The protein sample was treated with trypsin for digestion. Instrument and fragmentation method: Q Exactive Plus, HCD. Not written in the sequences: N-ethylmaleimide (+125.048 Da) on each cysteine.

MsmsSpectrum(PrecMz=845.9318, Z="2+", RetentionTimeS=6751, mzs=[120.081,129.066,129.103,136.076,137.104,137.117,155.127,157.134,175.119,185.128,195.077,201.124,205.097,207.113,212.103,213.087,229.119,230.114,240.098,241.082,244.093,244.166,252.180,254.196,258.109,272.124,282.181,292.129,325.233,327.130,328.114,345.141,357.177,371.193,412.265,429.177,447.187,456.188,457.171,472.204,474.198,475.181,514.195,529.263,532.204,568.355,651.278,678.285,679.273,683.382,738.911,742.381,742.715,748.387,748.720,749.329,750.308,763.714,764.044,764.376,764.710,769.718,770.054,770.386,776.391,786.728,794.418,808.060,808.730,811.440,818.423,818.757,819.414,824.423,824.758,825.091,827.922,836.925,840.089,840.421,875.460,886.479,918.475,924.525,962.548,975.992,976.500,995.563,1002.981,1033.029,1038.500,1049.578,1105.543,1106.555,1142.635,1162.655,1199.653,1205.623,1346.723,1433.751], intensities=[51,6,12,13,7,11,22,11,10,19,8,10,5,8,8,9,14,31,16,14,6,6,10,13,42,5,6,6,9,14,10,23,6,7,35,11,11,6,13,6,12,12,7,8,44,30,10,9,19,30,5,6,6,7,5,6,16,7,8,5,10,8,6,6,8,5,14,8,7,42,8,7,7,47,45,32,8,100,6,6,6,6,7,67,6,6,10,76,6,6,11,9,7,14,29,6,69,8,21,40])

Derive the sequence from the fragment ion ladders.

The precursor at m/z 845.9318 with charge 2+ has a neutral mass of 1689.849 Da.

y series read C-terminus first; origin at water plus a proton (19.018):
y1 155.127: +136.109 = K(+8.01)
y2 254.196: +99.069 = V
y3 325.233: +71.037 = A
y4 412.265: +87.032 = S
y? 568.355: +156.090 = possibly R, or G + V (order not shown)
y? 683.382: +115.027 = D
y? 811.440: +128.058 = Q
y? 924.525: +113.085 = L/I
y? 995.563: +71.038 = A
y? 1142.635: +147.072 = F
y? 1199.653: +57.018 = G
y? 1346.723: +147.070 = F
y? 1433.751: +87.028 = S
Difference between MH+ and the last y ion: 257.11 = possibly A + W, or E + Q (order not shown)

Beginning at a proton (1.007), read the b ions from the N-terminus:
b2 258.109: +257.102 = possibly A + W, or E + Q (order not shown)
b3 345.141: +87.032 = S

From these steps alone: <gap 257.102>SFGFALQD<gap 156.090>SAVK[+8.0142]. L = Leu or Ile.

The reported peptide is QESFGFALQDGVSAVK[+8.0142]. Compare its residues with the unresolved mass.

- QE: calculated 257.101, observed 257.102
- GV: calculated 156.090, observed 156.090
The peptide's calculated mass is 1689.845 Da.

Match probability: 99%
Peak assignments: 120.081 = F immonium | 137.117 = y1-H2O | 155.127 = y1 | 157.134 = int AL-CO | 185.128 = int AL | 205.097 = int FG | 230.114 = a2 | 240.098 = b2-H2O | 241.082 = b2-NH3 | 244.093 = int QD | 254.196 = y2 | 258.109 = b2 | 272.124 = int DGV | 292.129 = int SFG | 325.233 = y3 | 327.130 = b3-H2O | 328.114 = b3-NH3 | 345.141 = b3 | 357.177 = int LQD | 412.265 = y4 | 474.198 = b4-H2O | 475.181 = b4-NH3 | 532.204 = b5-NH3 | 568.355 = y6 | 678.285 = b6-H2O | 679.273 = b6-NH3 | 683.382 = y7 | 749.329 = b7-H2O | 750.308 = b7-NH3 | 794.418 = y8-NH3 | 811.440 = y8 | 836.925 = precursor-H2O++ | 924.525 = y9 | 995.563 = y10 | 1142.635 = y11 | 1199.653 = y12 | 1346.723 = y13 | 1433.751 = y14